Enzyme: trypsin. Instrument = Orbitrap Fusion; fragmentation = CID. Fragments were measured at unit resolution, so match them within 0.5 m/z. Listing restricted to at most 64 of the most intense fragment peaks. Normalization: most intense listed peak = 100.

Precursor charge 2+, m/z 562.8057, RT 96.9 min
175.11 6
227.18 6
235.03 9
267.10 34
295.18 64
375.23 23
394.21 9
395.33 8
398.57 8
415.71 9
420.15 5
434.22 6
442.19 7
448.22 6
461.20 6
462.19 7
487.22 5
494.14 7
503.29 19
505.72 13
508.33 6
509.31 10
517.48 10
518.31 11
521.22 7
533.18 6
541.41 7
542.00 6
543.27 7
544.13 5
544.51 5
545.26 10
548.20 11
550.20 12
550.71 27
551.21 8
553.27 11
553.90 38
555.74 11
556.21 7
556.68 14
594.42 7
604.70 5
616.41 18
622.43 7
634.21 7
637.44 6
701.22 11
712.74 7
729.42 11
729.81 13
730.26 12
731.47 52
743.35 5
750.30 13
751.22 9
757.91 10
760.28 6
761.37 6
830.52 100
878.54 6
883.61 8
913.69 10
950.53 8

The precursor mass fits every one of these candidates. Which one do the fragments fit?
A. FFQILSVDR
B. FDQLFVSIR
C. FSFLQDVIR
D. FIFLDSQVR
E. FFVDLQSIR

E, i.e. FFVDLQSIR. Ion matches (b and y): 5 for A, 4 for B, 4 for C, 4 for D and 13 for E.

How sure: 0.99
Peak labels: 175.11 [y_1], 267.10 [a_2], 295.18 [b_2], 375.23 [y_3], 394.21 [b_3], 415.71 [y_7(2+)], 503.29 [y_4], 509.31 [b_4], 553.90 [precursor-18(2+)], 594.42 [a_5], 616.41 [y_5], 622.43 [b_5], 731.47 [y_6], 750.30 [b_6], 830.52 [y_7], 950.53 [b_8]